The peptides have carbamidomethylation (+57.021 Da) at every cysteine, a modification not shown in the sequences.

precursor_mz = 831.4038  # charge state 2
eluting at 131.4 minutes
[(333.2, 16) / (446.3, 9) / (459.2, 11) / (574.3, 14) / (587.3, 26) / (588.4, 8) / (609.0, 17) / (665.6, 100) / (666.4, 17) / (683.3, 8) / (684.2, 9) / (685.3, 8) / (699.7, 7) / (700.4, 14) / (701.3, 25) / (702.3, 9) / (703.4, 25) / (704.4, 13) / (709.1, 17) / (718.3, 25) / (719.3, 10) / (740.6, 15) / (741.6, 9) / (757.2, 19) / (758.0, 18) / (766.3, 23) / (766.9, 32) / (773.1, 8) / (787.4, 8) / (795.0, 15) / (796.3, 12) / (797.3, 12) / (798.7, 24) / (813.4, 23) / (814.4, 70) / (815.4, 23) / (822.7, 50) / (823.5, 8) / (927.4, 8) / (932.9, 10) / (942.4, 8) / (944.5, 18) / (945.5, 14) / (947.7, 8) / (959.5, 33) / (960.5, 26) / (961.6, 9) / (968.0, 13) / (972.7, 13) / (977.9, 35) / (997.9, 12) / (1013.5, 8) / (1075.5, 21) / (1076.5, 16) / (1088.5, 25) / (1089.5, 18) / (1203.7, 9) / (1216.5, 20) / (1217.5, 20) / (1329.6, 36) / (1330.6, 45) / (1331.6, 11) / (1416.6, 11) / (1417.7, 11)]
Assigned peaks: y3 at 333.2 | y4 at 446.3 | y5 at 574.3 | y6 at 703.4 | y8 at 944.5 | y9 at 1075.5 | y10 at 1203.7 | b4 at 459.2 | b5 at 587.3 | b6 at 718.3 | b8 at 959.5 | b9 at 1088.5 | b10 at 1216.5 | b11 at 1329.6 | b12 at 1416.6 | y8-NH3 at 927.4 | b6-H2O at 700.4 | b6-NH3 at 701.3 | b8-NH3 at 942.4 | b7-H2O or y7-H2O at 813.4 | b7-NH3 or y7-NH3 at 814.4 | parent-H2O 2+ at 822.7 | b5 13C at 588.4 | b6-NH3 13C at 702.3 | y6 13C at 704.4 | b6 13C at 719.3 | b8 13C at 960.5 | y9 13C at 1076.5 | b9 13C at 1089.5 | b12 13C at 1417.7
Peptide call: CGQLQMIQEQISNL
Certainty: almost certain, 99%
Not ruled out: nothing close
Intensity explained: 50%
Bonds covered: 8 of 13
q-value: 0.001
From protein: Keratin, type I cytoskeletal 9 (KRT9, P35527)
Protein's organism: Homo sapiens
Neutral mass: 1660.793 Da

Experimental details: Organism(s): Homo sapiens. Sample conditions: method: Orbitrap Fusion Lumos, chymotrypsin digest, CID. Digestion was done with chymotrypsin. Dissociation method: CID. Fragment masses are of low resolution, good to about 0.5 m/z.